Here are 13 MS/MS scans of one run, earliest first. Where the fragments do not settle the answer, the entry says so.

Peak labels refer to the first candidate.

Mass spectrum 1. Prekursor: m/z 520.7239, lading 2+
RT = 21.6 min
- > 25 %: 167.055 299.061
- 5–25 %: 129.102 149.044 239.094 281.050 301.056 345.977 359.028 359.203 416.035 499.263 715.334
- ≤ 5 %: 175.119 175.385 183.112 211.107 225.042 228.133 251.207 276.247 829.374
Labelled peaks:
175.119 y1
359.203 y3
228.133 b2
499.263 y5-H3PO4
715.334 y7-H3PO4
829.374 y8-H3PO4
211.107 b2-NH3
Call: LNSEAS[+79.9663]PSR (confidence 0.98)
Chemical formula: C38H66N13O19P | Cleavages seen: 3 of 8

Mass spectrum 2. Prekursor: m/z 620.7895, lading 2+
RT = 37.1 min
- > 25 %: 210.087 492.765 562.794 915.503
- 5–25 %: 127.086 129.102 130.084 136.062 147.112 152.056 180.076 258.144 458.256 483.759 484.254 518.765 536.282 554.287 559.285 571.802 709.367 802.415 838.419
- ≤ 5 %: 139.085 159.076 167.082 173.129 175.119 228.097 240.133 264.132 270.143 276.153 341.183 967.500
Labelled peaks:
147.112 y1
276.153 y2
559.285 y4
802.415 y6
915.503 y7
458.256 y7²⁺
159.076 b2
129.102 y1-H2O
130.084 y1-NH3
258.144 y2-H2O
492.765 y8-H3PO4²⁺
536.282 y9-H3PO4²⁺
228.097 b3-H3PO4
341.183 b4-H3PO4
571.802 parent-H3PO4²⁺
Call: ASS[+79.9663]LSRPWEK (confidence 0.99)
Chemical formula: C51H82N15O19P | Cleavages seen: 6 of 9

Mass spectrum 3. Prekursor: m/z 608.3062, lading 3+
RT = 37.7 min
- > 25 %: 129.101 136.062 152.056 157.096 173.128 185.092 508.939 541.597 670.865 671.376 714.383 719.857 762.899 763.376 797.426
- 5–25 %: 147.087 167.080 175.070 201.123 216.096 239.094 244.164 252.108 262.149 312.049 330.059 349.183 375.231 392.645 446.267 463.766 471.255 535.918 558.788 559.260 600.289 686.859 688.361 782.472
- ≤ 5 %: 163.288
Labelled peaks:
262.149 y2
375.231 y3
446.267 y4
671.376 y6
719.857 y13²⁺
763.376 y14²⁺
541.597 y15³⁺
201.123 b2
559.260 b6
797.426 y8-H3PO4
670.865 y13-H3PO4²⁺
714.383 y14-H3PO4²⁺
762.899 y15-H3PO4²⁺
173.128 a2
157.096 int. PS-CO
167.080 int. PS-H2O
175.070 int. SS
185.092 int. PS
216.096 int. SQ
Call: SLPSSSQLKGS[+79.9663]PQAISR (confidence 0.99)
Chemical formula: C73H128N23O29P | Cleavages seen: 8 of 16

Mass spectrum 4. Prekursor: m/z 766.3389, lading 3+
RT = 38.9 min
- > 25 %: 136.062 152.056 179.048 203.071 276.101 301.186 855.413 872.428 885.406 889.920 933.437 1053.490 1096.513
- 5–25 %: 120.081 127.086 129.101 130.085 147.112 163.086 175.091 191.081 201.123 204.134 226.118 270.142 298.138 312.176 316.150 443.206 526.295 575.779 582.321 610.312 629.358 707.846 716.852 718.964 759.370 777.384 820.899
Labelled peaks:
312.176 y2
872.428 y8
1096.513 y10
777.384 y15²⁺
820.899 y16²⁺
316.150 b3
855.413 y17-H3PO4²⁺
298.138 b3-H2O
Call: SDLSSS[+79.9663]SGSLSLSHGSSSLEHR (confidence 0.75); SDLS[+79.9663]SSSGSLSLSHGSSSLEHR (confidence 0.05); SDLSS[+79.9663]SSGSLSLSHGSSSLEHR (confidence 0.05)
Localization is not certain.

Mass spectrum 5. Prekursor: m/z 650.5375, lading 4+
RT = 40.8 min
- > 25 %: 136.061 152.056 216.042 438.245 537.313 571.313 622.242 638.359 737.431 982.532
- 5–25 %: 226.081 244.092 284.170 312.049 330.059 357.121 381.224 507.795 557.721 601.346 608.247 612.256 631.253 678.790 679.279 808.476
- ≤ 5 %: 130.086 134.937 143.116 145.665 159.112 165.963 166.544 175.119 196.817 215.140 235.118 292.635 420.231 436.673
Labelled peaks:
284.170 y2
381.224 y3
438.245 y4
537.313 y5
638.359 y6
737.431 y7
808.476 y8
982.532 y10
420.231 y12³⁺
130.086 y1-NH3
557.721 b9-H3PO4²⁺
622.242 b10-H3PO4²⁺
678.790 b11-H3PO4²⁺
226.081 int. EN-H2O
235.118 int. PH
244.092 int. EN
Call: QS[+79.9663]RPC[+57.0215]MEENELYSSAVTVGPHK (confidence 0.85); QSRPC[+57.0215]MEENELY[+79.9663]SSAVTVGPHK (confidence 0.10)
Localization is not certain.
Chemical formula: C105H168N31O40PS2 | Cleavages seen: 9 of 21

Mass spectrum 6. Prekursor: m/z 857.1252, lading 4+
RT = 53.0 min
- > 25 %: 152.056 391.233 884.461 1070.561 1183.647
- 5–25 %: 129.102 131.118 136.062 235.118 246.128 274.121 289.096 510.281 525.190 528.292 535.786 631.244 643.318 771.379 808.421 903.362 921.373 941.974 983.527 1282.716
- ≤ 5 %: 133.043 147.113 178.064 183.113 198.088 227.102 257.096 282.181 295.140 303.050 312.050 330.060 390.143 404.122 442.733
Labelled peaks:
147.113 y1
391.233 y3
528.292 y4
643.318 y5
771.379 y6
884.461 y7
442.733 y7²⁺
983.527 y8
1070.561 y9
535.786 y9²⁺
1183.647 y10
1282.716 y11
941.974 y16²⁺
274.121 b2
921.373 b7
129.102 y1-H2O
510.281 y4-H2O
903.362 b7-H2O
246.128 a2
227.102 int. EP
235.118 int. HP
289.096 int. C[+57.0215]Q
390.143 int. TC[+57.0215]Q
404.122 int. C[+57.0215]QD
133.043 imm. C(cam)
Call: IC[+57.0215]QDM[+15.9949]KEPEDNS[+79.9663]PNTC[+57.0215]QVISVIQDHPFK (confidence 0.90)
Chemical formula: C140H222N39O53PS3 | Cleavages seen: 13 of 27

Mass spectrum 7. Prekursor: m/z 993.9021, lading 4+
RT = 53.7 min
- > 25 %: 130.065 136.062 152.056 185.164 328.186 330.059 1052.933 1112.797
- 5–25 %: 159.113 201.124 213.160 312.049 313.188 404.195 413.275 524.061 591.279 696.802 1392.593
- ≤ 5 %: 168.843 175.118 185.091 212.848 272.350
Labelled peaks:
404.195 y3
1392.593 y11
696.802 y11²⁺
213.160 b2
328.186 b3
1052.933 y18-H3PO4²⁺
185.164 a2
Call: VLDIPS[+79.9663]KYDWSGAEES[+79.9663]DDENAVC[+57.0215]AAQNC[+57.0215]QRPC[+57.0215]K (confidence 0.25); VLDIPSKYDWS[+79.9663]GAEES[+79.9663]DDENAVC[+57.0215]AAQNC[+57.0215]QRPC[+57.0215]K (confidence 0.15); VLDIPSKY[+79.9663]DWSGAEES[+79.9663]DDENAVC[+57.0215]AAQNC[+57.0215]QRPC[+57.0215]K (confidence 0.10)
Localization is not certain.

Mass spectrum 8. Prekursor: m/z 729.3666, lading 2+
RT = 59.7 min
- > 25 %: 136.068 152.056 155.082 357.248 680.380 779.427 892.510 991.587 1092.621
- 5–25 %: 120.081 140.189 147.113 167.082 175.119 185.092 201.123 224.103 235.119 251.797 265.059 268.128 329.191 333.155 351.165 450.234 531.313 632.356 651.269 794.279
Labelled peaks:
147.113 y1
357.248 y3
531.313 y5
632.356 y6
779.427 y7
892.510 y8
991.587 y9
1092.621 y10
265.059 b2
167.082 b2-H3PO4
268.128 b3-H3PO4
680.380 parent-H3PO4²⁺
185.092 int. SP
201.123 int. TV
120.081 imm. F
Call: S[+79.9663]PTTVLFTSSPIK (confidence 0.98)
Chemical formula: C63H105N14O23P | Cleavages seen: 9 of 12

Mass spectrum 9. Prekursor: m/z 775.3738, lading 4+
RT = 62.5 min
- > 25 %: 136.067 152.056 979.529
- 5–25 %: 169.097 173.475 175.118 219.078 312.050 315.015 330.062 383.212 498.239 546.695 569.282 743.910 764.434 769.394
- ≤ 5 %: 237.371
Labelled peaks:
175.118 y1
383.212 y3
498.239 y4
569.282 y5
769.394 y7
979.529 y9
169.097 int. PA
219.078 int. M[+15.9949]A
Call: S[+79.9663]KSLS[+79.9663]PSLLGYQQPALM[+15.9949]AAPLSLADAHR (confidence 0.15); SKS[+79.9663]LS[+79.9663]PSLLGYQQPALM[+15.9949]AAPLSLADAHR (confidence 0.10); SKSLS[+79.9663]PS[+79.9663]LLGYQQPALM[+15.9949]AAPLSLADAHR (confidence 0.10); SKSLS[+79.9663]PSLLGY[+79.9663]QQPALM[+15.9949]AAPLSLADAHR (confidence 0.05)
Localization is not certain.

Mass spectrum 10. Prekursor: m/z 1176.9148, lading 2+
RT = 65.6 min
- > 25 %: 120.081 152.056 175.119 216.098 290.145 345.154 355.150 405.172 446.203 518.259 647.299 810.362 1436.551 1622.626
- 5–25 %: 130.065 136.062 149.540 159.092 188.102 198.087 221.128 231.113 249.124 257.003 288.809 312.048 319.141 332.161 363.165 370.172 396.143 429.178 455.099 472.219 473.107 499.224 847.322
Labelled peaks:
175.119 y1
290.145 y2
405.172 y3
518.259 y4
647.299 y5
810.362 y6
216.098 b2
363.165 b3
198.087 b2-H2O
345.154 b3-H2O
446.203 b4-H2O
188.102 a2
221.128 int. TF-CO
231.113 int. TF-H2O
249.124 int. TF
120.081 imm. F
159.092 imm. W
Call: NTFTAWS[+79.9663]DEES[+79.9663]DYEIDDR (confidence 0.70); NTFT[+79.9663]AWSDEES[+79.9663]DYEIDDR (confidence 0.15)
Localization is not certain.

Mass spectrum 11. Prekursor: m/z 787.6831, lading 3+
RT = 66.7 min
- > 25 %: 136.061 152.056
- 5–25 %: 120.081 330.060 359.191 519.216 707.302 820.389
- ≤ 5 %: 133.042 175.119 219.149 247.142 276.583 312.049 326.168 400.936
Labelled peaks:
359.191 y3
519.216 y4
707.302 y6
820.389 y7
247.142 b2
219.149 a2
326.168 int. PDL
120.081 imm. F
133.042 imm. C(cam)
Call: VFEEATS[+79.9663]PGPDLAFLTSC[+57.0215]PDK (confidence 0.80); VFEEAT[+79.9663]SPGPDLAFLTSC[+57.0215]PDK (confidence 0.10)
Localization is not certain.

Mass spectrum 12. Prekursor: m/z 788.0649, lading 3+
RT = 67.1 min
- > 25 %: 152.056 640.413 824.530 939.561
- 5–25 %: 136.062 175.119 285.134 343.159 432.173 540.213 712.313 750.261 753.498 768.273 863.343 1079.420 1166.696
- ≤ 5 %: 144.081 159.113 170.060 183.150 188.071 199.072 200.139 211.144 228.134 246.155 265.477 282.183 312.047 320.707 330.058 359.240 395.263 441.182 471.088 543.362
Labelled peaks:
175.119 y1
246.155 y2
359.240 y3
543.362 y5
640.413 y6
320.707 y6²⁺
753.498 y7
824.530 y8
939.561 y9
1166.696 y11
285.134 b2
768.273 b7
441.182 b8²⁺
712.313 b13²⁺
750.261 b7-H2O
863.343 b8-H2O
432.173 b8-H2O²⁺
1079.420 b10-H2O
540.213 b10-H2O²⁺
183.150 int. IP-CO
200.139 int. NL-CO
211.144 int. IP
228.134 int. NL
282.183 int. AIP
343.159 int. NLD
395.263 int. AIPL
Call: HFS[+79.9663]SAGTIESVNLDAIPLAIAR (confidence 0.50); HFSS[+79.9663]AGTIESVNLDAIPLAIAR (confidence 0.45)
Localization is not certain.

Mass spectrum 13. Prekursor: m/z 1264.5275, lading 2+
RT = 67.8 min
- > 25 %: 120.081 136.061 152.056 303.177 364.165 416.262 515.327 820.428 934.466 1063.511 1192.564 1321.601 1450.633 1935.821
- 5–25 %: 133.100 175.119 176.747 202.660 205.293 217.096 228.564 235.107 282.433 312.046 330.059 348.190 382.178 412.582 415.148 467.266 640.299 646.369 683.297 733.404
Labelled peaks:
175.119 y1
303.177 y3
416.262 y4
515.327 y5
646.369 y6
733.404 y7
820.428 y8
934.466 y9
1063.511 y10
1192.564 y11
1321.601 y12
1450.633 y13
235.107 b2
382.178 b3
1935.821 y18-H3PO4
217.096 b2-H2O
364.165 b3-H2O
348.190 int. SFL
120.081 imm. F
Call: FSFLAS[+79.9663]DTEEEEENSSMVLGAR (confidence 0.80); FSFLASDT[+79.9663]EEEEENSSMVLGAR (confidence 0.20)
Localization is not certain.

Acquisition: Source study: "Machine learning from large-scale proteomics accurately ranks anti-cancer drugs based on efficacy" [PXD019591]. The sample material stems from Homo sapiens. The sample: material: cancer cell line. Protease used: trypsin. The peptides were measured on Q Exactive Plus.